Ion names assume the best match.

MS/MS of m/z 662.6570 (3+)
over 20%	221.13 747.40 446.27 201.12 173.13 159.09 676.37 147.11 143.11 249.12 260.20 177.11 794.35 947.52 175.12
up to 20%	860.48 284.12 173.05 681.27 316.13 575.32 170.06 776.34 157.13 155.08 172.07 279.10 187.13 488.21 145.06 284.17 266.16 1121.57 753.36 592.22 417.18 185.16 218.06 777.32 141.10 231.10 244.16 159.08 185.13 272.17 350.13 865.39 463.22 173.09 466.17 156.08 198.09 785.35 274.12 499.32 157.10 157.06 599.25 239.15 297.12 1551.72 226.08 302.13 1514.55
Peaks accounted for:
GS internal: 145.06
y(1): 147.11
AT-H2O internal: 155.08
AI-CO internal: 157.13
SA internal: 159.08
immonium W: 159.09
AT internal: 173.09
SL-CO internal: 173.13
AI internal: 185.13
SL internal: 201.12
GC[+57.0215] internal: 218.06
a(2): 221.13
TE internal: 231.10
b(2): 249.12
y(2): 260.20
ATE-H2O internal: 284.12
ATE internal: 302.13
EW internal: 316.13
TEW internal: 417.18
y(3): 446.27
b(4): 466.17
ATEW internal: 488.21
y(4): 575.32
b(6)-H2O: 592.22
y(5): 676.37
b(7): 681.27
y(6): 747.40
b(8)-H2O: 776.34
b(8): 794.35
y(7): 860.48
b(9): 865.39
y(8): 947.52
y(10): 1121.57
First choice: TFGC[+57.0215]GSAIASSSLATEWLK
Match confidence: confident, 99%
Modifications: carbamidomethylation on C4; Chemical formula: C87H136N22O29S; Matched intensity: 66%; Bonds covered: 13 of 18; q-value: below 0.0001; Species: Nitrospira moscoviensis; Residues whose order the peaks leave open: T1-F2, G3-C4, G5-A7

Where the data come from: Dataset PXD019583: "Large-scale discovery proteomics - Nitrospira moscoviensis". Organism(s): Nitrospira moscoviensis. The protease here was trypsin. Acquisition instrument: Q Exactive.